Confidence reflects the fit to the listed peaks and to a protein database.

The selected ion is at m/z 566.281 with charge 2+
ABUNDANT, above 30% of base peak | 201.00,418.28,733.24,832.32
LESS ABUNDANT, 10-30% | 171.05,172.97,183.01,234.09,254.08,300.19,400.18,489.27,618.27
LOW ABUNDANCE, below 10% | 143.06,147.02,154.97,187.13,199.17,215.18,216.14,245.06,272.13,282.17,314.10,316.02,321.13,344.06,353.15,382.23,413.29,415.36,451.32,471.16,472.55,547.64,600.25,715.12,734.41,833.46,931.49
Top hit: EAVVDEAPSSK
Match confidence: almost certain
Molecular formula: C47H78N12O20 | Calculated monoisotopic mass: 1130.5455 Da | Matched intensity: 80% | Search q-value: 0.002
Peaks accounted for: 147.02 y1 | 172.97 a2 | 183.01 b2-H2O | 201.00 b2 | 234.09 y2 | 245.06 y5 2+ | 272.13 a3 | 282.17 b3-H2O | 300.19 b3 | 321.13 y3 | 400.18 y4-H2O | 418.28 y4 | 471.16 y5-H2O | 489.27 y5 | 600.25 y6-H2O | 618.27 y6 | 733.24 y7 | 734.41 y7 M+1 | 832.32 y8 | 833.46 y8 M+1 | 931.49 y9

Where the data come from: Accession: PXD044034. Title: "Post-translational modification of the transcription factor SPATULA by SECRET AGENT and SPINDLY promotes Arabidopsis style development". The material is from Arabidopsis thaliana. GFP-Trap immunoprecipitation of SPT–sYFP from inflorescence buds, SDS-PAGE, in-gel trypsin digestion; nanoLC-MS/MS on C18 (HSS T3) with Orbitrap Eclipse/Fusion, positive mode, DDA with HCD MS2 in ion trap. The sample: material: inflorescence. The protein sample was treated with trypsin for digestion. The method of fragmentation was HCD. Fragments were measured at unit resolution, so match them within 0.5 m/z.